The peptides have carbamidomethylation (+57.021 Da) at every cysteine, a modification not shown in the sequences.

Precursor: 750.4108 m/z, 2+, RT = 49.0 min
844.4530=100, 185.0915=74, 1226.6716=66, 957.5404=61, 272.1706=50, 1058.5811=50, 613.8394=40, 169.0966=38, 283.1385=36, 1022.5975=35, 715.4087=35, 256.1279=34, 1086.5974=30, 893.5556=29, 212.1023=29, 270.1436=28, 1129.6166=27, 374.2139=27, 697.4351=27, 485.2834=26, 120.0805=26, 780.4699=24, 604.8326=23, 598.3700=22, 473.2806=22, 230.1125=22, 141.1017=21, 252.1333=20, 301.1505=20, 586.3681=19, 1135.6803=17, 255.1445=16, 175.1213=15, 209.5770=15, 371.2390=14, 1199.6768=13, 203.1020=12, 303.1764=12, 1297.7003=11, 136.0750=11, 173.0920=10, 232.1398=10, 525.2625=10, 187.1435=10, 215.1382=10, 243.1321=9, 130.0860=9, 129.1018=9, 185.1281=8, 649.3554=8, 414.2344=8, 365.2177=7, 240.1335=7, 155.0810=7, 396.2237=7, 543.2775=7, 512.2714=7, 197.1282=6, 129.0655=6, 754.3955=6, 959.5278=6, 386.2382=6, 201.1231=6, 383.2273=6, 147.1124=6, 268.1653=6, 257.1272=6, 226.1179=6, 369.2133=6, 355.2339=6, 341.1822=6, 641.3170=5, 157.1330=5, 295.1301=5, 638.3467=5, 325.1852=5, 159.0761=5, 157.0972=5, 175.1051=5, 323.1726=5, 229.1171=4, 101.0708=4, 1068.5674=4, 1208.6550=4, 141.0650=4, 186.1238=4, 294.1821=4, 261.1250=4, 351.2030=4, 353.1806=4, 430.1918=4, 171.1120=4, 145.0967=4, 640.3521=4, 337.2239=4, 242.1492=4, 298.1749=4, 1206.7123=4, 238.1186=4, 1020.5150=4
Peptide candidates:
- GATALELM[Oxidation]VLNVPR, 0.90
Modified residues: oxidation on M8 | Molecular formula: C65H114N18O20S | Calculated monoisotopic mass: 1498.8177 Da | Explained intensity: 33% | Backbone bonds with an ion: 11 of 13 | Protein's organism: Homo sapiens | Order taken from the database: G1-A2, L7-M8
Marked peaks:
272.1706 → y_2
283.1385 → b_4-H2O
1022.5975 → y_9-CH4SO
1086.5974 → y_9
893.5556 → y_8-CH4SO
212.1023 → b_3-H2O
697.4351 → y_6
485.2834 → y_4
780.4699 → y_7-CH4SO
598.3700 → y_5
473.2806 → int(LM[Oxidation]VL)
230.1125 → b_3
301.1505 → b_4
1135.6803 → y_10-CH4SO
255.1445 → y_2-NH3
175.1213 → y_1
371.2390 → y_3
1199.6768 → y_10
525.2625 → b_6-H2O
414.2344 → b_5
396.2237 → b_5-H2O
543.2775 → b_6
129.0655 → b_2
386.2382 → a_5
638.3467 → b_7-H2O
101.0708 → a_2
1206.7123 → y_11-CH4SO

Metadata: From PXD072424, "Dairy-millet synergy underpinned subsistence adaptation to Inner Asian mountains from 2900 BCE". Organism of origin: Homo sapiens. Sample conditions: material: dental calculus; extract: EDTA demineralization, FASP tryptic digest. Peptides were produced with trypsin as the protease. Note that the instrument was Q Exactive HF.